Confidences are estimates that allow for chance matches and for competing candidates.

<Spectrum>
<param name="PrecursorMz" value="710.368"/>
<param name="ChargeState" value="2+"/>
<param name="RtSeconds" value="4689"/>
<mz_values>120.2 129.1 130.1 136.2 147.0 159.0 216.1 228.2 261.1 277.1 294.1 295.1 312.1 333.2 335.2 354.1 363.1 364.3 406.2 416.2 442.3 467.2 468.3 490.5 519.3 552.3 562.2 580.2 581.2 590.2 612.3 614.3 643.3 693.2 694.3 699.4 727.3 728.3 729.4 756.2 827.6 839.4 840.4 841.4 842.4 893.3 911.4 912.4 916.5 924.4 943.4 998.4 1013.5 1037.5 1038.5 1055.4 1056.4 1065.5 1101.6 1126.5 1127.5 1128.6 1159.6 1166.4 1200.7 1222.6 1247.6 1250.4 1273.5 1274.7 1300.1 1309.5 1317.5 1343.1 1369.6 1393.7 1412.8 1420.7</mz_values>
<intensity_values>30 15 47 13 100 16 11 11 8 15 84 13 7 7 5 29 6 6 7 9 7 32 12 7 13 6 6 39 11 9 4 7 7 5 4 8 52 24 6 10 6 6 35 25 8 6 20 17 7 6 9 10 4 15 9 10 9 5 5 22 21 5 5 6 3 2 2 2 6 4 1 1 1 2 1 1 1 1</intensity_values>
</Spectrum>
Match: TDHILFIASGAFQ (99%)
Chemical formula: C66H98N16O19; Calculated mass: 1418.7194 Da; Intensity explained: 56%; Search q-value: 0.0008; Measured neutral mass: 1418.721 Da; Peptide ends: one end was not made by the enzyme; Stretches of unproven order: T1-H3, I7-A8
Annotation:
147.0 → y1
294.1 → y2
693.2 → y7
840.4 → y8
354.1 → b3
467.2 → b4
727.3 → b6
911.4 → b8
998.4 → b9
1055.4 → b10
1126.5 → b11
1273.5 → b12
277.1 → y2-NH3
893.3 → b8-H2O
1037.5 → b10-H2O
552.3 → a5
580.2 → y6 or b5
120.2 → imm(F)
468.3 → b4 M+1
728.3 → b6 M+1
1038.5 → b10-H2O M+1
1274.7 → b12 M+1

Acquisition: Proteins were proteolysed with trypsin. Acquisition: HCD on Orbitrap Fusion. Fragments were measured at unit resolution, so match them within 0.5 m/z.